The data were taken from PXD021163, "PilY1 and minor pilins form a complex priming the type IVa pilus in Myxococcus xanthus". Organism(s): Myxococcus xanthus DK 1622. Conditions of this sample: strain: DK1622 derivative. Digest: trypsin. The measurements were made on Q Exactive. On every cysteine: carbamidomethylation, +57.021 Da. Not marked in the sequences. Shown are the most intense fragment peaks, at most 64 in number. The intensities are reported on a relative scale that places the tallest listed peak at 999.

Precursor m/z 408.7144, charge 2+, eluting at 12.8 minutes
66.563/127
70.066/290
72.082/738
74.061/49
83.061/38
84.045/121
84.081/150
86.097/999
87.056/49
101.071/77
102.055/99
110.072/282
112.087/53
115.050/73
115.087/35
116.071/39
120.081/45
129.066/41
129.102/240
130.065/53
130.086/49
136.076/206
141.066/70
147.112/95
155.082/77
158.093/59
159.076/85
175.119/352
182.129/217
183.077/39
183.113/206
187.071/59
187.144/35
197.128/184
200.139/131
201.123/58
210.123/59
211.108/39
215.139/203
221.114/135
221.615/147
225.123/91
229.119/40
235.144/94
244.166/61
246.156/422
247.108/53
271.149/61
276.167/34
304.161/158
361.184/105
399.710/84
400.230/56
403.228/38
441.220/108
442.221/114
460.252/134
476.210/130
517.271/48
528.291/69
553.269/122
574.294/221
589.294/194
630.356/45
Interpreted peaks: 72.082 imm V, 84.045 imm Q-NH3, 86.097 imm L/I, 101.071 a1, 112.087 imm R-NH3, 158.093 y1-NH3, 159.076 int. DA-CO, 175.119 y1, 187.071 int. DA, 200.139 a2, 201.123 int. LD-CO, 210.123 b2-H2O, 211.108 b2-NH3, 229.119 int. LD, 246.156 y2, 361.184 y3, 399.710 parent-H2O^2, 476.210 y4, 589.294 y5
Top candidate: QVLDDAR
Estimated confidence: firm
Modified residues: none
Intensity explained: 44%
Bond coverage: 5 of 6
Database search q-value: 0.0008
Taxon: Myxococcus xanthus
Neutral mass: 815.414 Da